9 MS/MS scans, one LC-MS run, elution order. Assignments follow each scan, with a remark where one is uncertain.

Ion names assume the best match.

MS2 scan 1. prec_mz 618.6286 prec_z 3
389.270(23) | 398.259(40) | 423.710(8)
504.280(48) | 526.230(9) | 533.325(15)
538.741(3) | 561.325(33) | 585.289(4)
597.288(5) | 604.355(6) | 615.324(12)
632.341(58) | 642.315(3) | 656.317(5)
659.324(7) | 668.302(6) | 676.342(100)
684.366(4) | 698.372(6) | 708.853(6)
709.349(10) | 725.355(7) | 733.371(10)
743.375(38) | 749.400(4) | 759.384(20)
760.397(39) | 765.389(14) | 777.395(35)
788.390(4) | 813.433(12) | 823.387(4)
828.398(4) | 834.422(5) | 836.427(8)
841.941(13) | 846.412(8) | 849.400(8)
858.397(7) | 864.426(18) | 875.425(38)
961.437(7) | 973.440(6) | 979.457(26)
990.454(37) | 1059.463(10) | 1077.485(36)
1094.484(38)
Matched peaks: 504.280 y4, 632.341 y5 +Q, 760.397 y6 +Q, 875.425 y7 +D, 990.454 y8 +D, 1077.485 y9 +S, 849.400 y15^2, 398.259 b4, 561.325 b5 +Y, 676.342 b6 +D, 777.395 b7 +T, 864.426 b8 +S, 979.457 b9 +D, 1094.484 b10 +D, 743.375 y6-NH3, 858.397 y7-NH3, 973.440 y8-NH3, 1059.463 y9-H2O, 659.324 b6-NH3, 759.384 b7-H2O, 846.412 b8-H2O, 423.710 b8-H2O^2, 961.437 b9-H2O, 538.741 b10-H2O^2, 533.325 a5, 749.400 a7, 836.427 a8
Best match: RGLAYDTSDDQQDITR, 0.99
PTMs: none
Calculated monoisotopic mass: 1852.8551 Da

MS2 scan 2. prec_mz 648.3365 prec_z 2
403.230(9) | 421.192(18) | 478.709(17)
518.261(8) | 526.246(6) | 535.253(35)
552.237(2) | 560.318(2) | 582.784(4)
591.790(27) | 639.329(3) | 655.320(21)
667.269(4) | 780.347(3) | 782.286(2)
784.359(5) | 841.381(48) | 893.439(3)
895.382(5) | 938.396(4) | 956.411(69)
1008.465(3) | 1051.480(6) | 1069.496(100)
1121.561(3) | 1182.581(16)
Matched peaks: 403.230 y3 +IDR, 518.261 y4 +D, 655.320 y5 +H, 784.359 y6 +E, 841.381 y7 +G, 421.192 y7^2, 956.411 y8 +D, 478.709 y8^2, 1069.496 y9 +L, 535.253 y9^2, 1182.581 y10 +L, 591.790 y10^2, 893.439 b8, 1121.561 b10 +ID, 938.396 y8-H2O, 1051.480 y9-H2O, 526.246 y9-H2O^2, 582.784 y10-H2O^2, 639.329 p-H2O^2
Best match: ILLDGEHDIDR, 0.99
PTMs: none
Calculated monoisotopic mass: 1294.6517 Da

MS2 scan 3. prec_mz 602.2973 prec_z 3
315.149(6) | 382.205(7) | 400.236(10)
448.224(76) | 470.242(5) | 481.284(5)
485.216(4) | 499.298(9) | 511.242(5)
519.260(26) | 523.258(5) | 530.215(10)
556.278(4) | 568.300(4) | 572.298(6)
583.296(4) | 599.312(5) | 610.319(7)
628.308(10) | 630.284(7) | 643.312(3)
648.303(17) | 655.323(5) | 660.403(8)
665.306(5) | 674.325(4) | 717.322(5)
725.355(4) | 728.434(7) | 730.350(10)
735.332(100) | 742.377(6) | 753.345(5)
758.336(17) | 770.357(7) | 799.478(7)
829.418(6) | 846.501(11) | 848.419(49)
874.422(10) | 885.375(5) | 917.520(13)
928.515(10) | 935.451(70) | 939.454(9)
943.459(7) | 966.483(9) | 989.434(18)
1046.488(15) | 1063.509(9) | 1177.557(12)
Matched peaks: 448.224 y3 +WS[Formyl]K, 519.260 y4 +A, 648.303 y5 +E, 735.332 y6 +S, 848.419 y7 +L, 935.451 y8 +S, 1063.509 y9 +Q, 1177.557 y10 +N, 742.377 b8, 717.322 y6-H2O, 1046.488 y9-NH3, 523.258 y9-H2O^2, 481.284 b6-H2O, 610.319 b7-H2O, 725.355 b8-NH3, 939.454 b10-H2O
Best match: VSAGLAENQSLSEAWS[Formyl]K, 0.90
PTMs: formylation on S16
Calculated monoisotopic mass: 1803.8639 Da
Species: Arabidopsis thaliana

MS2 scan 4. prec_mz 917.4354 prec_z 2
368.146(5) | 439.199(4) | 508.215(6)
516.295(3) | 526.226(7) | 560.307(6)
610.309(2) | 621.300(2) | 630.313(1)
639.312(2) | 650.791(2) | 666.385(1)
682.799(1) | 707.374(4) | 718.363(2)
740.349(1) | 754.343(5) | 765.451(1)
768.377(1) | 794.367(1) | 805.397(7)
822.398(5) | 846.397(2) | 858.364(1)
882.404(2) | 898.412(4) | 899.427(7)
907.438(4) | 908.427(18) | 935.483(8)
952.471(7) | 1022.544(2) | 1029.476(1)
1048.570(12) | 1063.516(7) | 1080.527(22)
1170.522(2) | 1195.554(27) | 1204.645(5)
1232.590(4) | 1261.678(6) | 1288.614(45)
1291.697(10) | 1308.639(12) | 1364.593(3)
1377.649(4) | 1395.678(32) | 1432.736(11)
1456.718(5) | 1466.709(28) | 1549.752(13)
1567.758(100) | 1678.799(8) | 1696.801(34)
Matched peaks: 516.295 y5, 718.363 y6 +W[Oxidation], 805.397 y7 +S, 952.471 y8 +F, 1080.527 y9 +Q, 1195.554 y10 +D, 1308.639 y11 +I, 1395.678 y12 +S, 1466.709 y13 +A, 1567.758 y14 +T, 1696.801 y15 +E, 439.199 b4, 526.226 b5 +S, 639.312 b6 +I, 754.343 b7 +D, 882.404 b8 +Q, 1029.476 b9 +F, 1063.516 y9-NH3, 1377.649 y12-H2O, 1549.752 y14-H2O, 1678.799 y15-H2O, 508.215 b5-H2O, 621.300 b6-H2O, 650.791 b11-H2O^2, 908.427 p-H2O^2
Best match: HETASIDQFSW[Oxidation]GVANR, 0.90
PTMs: oxidation on W11
Calculated monoisotopic mass: 1832.8442 Da

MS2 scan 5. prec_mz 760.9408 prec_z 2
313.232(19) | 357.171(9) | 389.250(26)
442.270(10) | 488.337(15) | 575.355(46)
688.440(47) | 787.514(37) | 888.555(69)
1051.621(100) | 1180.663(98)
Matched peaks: 389.250 y3 +GK[Carbamidomethyl]K, 575.355 y5 +SV, 688.440 y6 +I, 787.514 y7 +V, 888.555 y8 +T, 1051.621 y9 +Y, 1180.663 y10 +E
Best match: GLGLEYTVISVGK[Carbamidomethyl]K, 0.65; or GLGLEYTVISVGKK[Carbamidomethyl], 0.05

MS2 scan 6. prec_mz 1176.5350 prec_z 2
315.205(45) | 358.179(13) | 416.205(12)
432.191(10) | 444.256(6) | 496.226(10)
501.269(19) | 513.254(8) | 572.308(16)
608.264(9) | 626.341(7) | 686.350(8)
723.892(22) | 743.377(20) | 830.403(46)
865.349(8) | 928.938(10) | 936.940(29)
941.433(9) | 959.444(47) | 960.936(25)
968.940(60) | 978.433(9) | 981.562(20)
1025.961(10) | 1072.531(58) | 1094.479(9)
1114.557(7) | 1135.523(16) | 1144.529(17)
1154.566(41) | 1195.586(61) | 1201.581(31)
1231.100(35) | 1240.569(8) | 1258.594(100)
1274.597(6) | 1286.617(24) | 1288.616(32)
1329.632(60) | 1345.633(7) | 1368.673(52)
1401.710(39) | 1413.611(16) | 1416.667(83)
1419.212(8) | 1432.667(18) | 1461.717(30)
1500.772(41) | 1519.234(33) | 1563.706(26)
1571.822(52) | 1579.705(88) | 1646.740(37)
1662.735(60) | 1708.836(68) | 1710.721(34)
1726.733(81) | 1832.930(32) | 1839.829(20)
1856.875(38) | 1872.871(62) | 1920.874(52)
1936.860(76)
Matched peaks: 315.205 y3 +PAK, 501.269 y5 +GE, 572.308 y6 +A, 686.350 y7 +N, 743.377 y8 +G, 830.403 y9 +S, 959.444 y10 +E, 1072.531 y11 +L, 1201.581 y12 +E, 1258.594 y13 +G, 1329.632 y14 +A, 1416.667 y15 +S, 1579.705 y16 +M[Dioxidation], 1726.733 y17 +M[Oxidation], 1839.829 y18 +I, 1936.860 y19 +P, 968.940 y19^2, 1025.961 y20^2 +N, 513.254 b5, 626.341 b6 +I, 1094.479 b10, 941.433 y10-H2O, 1240.569 y13-H2O, 1662.735 y17-CH4SO, 1872.871 y19-CH4SO, 936.940 y19-CH4SO^2, 496.226 b5-NH3, 1144.529 p-CH4SO^2, 358.179 int. PIM[Oxidation]
Best match: MGINPIM[Oxidation]M[Dioxidation]SAGELESGNAGEPAK, 0.90
PTMs: oxidation on M7 and dioxidation on M8
Calculated monoisotopic mass: 2351.0443 Da

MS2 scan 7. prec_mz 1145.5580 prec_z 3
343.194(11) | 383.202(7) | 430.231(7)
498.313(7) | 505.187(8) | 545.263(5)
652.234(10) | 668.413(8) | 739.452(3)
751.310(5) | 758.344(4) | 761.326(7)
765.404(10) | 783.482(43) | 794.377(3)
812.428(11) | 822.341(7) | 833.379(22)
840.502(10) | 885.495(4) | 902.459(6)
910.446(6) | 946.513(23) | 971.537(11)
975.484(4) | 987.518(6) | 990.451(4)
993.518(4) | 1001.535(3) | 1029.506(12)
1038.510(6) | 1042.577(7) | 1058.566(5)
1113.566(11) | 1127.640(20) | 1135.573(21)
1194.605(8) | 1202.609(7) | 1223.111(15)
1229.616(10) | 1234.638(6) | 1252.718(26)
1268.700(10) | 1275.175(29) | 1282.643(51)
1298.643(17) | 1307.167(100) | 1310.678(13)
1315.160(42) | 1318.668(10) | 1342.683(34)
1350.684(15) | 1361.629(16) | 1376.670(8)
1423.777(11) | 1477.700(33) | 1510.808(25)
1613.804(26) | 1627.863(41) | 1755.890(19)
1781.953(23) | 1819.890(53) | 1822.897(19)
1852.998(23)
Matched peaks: 498.313 y4, 668.413 y6 +GI, 739.452 y7 +A, 840.502 y8 +T, 971.537 y9 +M, 1042.577 y10 +A, 1252.718 y12 +PL, 1423.777 y14 +GN, 1510.808 y15 +S, 1781.953 y18 +GTL, 1852.998 y19 +A, 1194.605 y23^2, 1223.111 y24^2 +G, 1307.167 y26^2 +PA, 1342.683 y27^2 +A, 652.234 b5, 751.310 b6 +V, 822.341 b7 +A, 1275.175 y26-CH4SO^2, 1298.643 y26-NH3^2, 1310.678 y27-CH4SO^2
Best match: DIMEM[Dioxidation]VAPAGPM[Oxidation]YQAGTLSGNPLAMTAGIHTLK, 0.65; or DIM[Dioxidation]EMVAPAGPM[Oxidation]YQAGTLSGNPLAMTAGIHTLK, 0.20

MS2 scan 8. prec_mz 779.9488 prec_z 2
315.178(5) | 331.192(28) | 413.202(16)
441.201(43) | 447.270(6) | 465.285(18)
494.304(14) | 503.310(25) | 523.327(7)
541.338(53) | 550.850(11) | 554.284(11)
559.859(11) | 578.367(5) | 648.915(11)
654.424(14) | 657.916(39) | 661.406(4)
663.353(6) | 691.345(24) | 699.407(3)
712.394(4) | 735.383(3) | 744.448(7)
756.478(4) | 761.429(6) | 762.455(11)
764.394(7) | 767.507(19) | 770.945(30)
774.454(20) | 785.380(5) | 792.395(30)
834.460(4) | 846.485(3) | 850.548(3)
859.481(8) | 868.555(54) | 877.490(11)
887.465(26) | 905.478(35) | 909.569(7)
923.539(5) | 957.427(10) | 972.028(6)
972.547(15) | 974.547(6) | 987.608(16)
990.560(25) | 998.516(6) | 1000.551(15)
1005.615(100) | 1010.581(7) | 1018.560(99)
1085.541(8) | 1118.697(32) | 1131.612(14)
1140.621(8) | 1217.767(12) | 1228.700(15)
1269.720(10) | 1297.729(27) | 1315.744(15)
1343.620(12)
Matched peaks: 541.338 y5, 654.424 y6 +L, 767.507 y7 +L, 868.555 y8 +T, 1005.615 y9 +H, 503.310 y9^2, 1118.697 y10 +I, 559.859 y10^2, 1217.767 y11 +V, 657.916 y12^2 +P, 441.201 b4, 554.284 b5 +I, 691.345 b6 +H, 792.395 b7 +T, 905.478 b8 +L, 1018.560 b9 +L, 1228.700 b11 +PL, 1315.744 b12 +S, 523.327 y5-H2O, 850.548 y8-H2O, 987.608 y9-H2O, 494.304 y9-H2O^2, 550.850 y10-H2O^2, 648.915 y12-H2O^2, 887.465 b8-H2O, 1000.551 b9-H2O, 1297.729 b12-H2O, 413.202 a4, 663.353 a6, 764.394 a7, 770.945 p-H2O^2, 465.285 int. IHTL, 661.406 int. PVIHTL
Best match: [Formyl]-SEPVIHTLLPLSPK, 0.65; or S[Formyl]EPVIHTLLPLSPK, 0.25

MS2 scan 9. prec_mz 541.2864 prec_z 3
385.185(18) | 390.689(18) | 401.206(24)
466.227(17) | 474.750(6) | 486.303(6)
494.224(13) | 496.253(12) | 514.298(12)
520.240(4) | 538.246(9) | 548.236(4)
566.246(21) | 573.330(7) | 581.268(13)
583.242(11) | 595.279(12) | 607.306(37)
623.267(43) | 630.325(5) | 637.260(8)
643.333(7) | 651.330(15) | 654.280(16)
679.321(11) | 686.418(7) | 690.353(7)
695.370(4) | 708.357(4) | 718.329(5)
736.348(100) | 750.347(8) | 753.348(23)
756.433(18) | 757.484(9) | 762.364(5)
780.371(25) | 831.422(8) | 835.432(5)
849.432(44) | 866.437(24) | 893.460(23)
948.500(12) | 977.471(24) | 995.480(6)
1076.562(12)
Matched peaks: 630.325 y7, 538.246 b5, 651.330 b6 +L, 780.371 b7 +E, 893.460 b8 +I, 520.240 b5-H2O, 762.364 b7-H2O
Best match: ITGEILEIVAGANAQV plus an aluminium ion in place of three protons (+23.958 Da), site not determined, 0.40

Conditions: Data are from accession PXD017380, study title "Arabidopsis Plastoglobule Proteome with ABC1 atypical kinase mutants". The sample derives from Arabidopsis thaliana. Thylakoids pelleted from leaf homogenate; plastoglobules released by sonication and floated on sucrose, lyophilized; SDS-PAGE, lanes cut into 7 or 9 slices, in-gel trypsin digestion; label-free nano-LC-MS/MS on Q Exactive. Conditions of this sample: strain: Col-0; time: 2.5 weeks growth; medium: soil, 16 hour photoperiod. The proteins had been digested by trypsin. Spectrometer: Q Exactive.